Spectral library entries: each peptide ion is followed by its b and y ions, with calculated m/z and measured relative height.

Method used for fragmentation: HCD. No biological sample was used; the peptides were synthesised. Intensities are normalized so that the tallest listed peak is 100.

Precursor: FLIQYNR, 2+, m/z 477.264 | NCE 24
175.119|2% y1, 261.160|66% b2, 289.162|5% y2, 290.646|1% y4^2, 347.188|24% y5^2
374.244|6% b3, 403.730|3% y6^2, 452.225|28% y3, 502.302|2% b4, 580.284|60% y4
693.368|100% y5, 806.452|9% y6

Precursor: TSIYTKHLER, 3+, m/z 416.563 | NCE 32
175.119|30% y1, 189.087|30% b2, 277.656|36% y4^2, 304.162|16% y2, 341.703|23% y5^2
392.227|42% y6^2, 417.246|41% y3, 473.759|100% y7^2, 530.301|24% y8^2, 537.285|5% b9^2
554.305|96% y4, 573.817|17% y9^2, 682.399|31% y5, 783.447|40% y6, 946.510|22% y7

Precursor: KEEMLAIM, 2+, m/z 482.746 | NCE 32
150.058|89% y1, 258.145|6% b2, 263.142|31% y2, 387.187|7% b3, 518.228|11% b4
631.312|30% b5, 702.349|100% b6, 815.433|21% b7

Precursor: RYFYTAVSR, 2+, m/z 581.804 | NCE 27
175.119|65% y1, 262.151|9% y2, 320.172|6% b2, 494.748|8% b8^2, 533.304|6% y5
630.303|7% b4, 696.367|13% y6, 731.351|10% b5, 802.388|46% b6, 843.436|32% y7
901.457|58% b7, 988.489|57% b8, 1006.499|100% y8

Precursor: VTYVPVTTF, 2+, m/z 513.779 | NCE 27
166.086|100% y1, 201.123|36% b2, 267.134|48% y2, 364.187|26% b3, 368.182|10% y3
463.255|24% b4, 560.308|12% b5, 564.303|43% y5, 659.376|7% b6, 663.371|2% y6
760.424|4% b7

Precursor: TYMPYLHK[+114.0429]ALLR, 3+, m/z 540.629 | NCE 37
175.119|80% y1, 265.118|43% b2, 288.203|19% y2, 401.287|18% y3, 426.264|47% y6^2
472.324|27% y4, 482.806|17% y7^2, 564.338|28% y8^2, 612.864|75% y9^2, 678.384|26% y10^2
714.462|51% y5, 851.521|100% y6, 964.605|52% y7, 1127.668|32% y8

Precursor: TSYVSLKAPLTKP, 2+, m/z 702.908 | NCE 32
116.071|63% y1, 189.087|42% b2, 244.166|58% y2, 345.213|12% y3, 352.150|100% b3
451.219|27% b4, 458.297|5% y4, 474.263|3% b9^2, 477.803|10% y9^2, 527.337|12% y10^2
538.251|15% b5, 555.350|43% y5, 581.329|3% b11^2, 608.869|15% y11^2, 626.387|23% y6
645.377|7% b12^2, 651.335|15% b6, 652.385|12% y12^2, 754.482|23% y7, 779.430|8% b7
850.467|67% b8, 867.566|15% y8, 947.520|7% b9, 954.598|57% y9, 1053.667|20% y10
1060.604|28% b10, 1161.651|28% b11, 1216.730|7% y11, 1289.746|8% b12

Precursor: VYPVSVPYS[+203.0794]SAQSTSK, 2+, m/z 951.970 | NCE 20
263.139|7% b2, 360.192|7% b3, 422.225|2% y4, 459.260|13% b4, 546.292|8% b5
550.283|1% y5, 621.320|2% y6, 645.361|71% b6, 708.352|2% y7, 820.904|100% y14^2
902.436|4% y15^2, 998.464|2% y8, 1258.580|98% y10, 1357.648|5% y11, 1444.680|10% y12
1640.801|3% y14

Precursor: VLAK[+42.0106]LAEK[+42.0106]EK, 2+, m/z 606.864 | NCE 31
147.113|4% y1, 213.160|47% b2, 276.155|4% y2, 284.197|10% b3, 446.261|17% y3
454.302|10% b4, 465.269|14% y7^2, 500.787|12% y8^2, 557.329|8% y9^2, 567.386|3% b5
575.304|17% y4, 646.341|67% y5, 759.425|95% y6, 929.530|39% y7, 1000.567|100% y8
1113.651|9% y9

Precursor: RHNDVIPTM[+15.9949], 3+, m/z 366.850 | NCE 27
147.587|8% b2^2, 166.053|78% y1, 204.609|14% b3^2, 262.122|87% b4^2, 267.101|11% y2
294.167|17% b2, 311.656|43% b5^2, 364.154|10% y3, 368.198|18% b6^2, 408.210|6% b3
416.725|5% b7^2, 477.238|2% y4, 523.237|55% b4, 622.306|100% b5, 735.390|80% b6

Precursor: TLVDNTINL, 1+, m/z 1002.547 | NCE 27
215.139|25% b2, 246.145|10% y2, 314.207|10% b3, 359.229|9% y3, 429.234|15% b4
460.277|7% y4, 543.277|49% b5, 574.320|10% y5, 644.325|100% b6, 689.346|8% y6
757.409|47% b7, 788.415|11% y7, 871.452|28% b8

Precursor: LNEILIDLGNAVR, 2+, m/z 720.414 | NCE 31
175.119|5% y1, 228.134|29% b2, 274.187|2% y2, 345.224|2% y3, 357.177|100% b3
459.267|4% y4, 470.261|37% b4, 516.289|18% y5, 583.345|10% b5, 629.373|24% y6
696.429|1% b6, 744.400|38% y7, 811.456|1% b7, 857.484|40% y8, 1083.652|13% y10
1212.695|9% y11, 1326.738|1% y12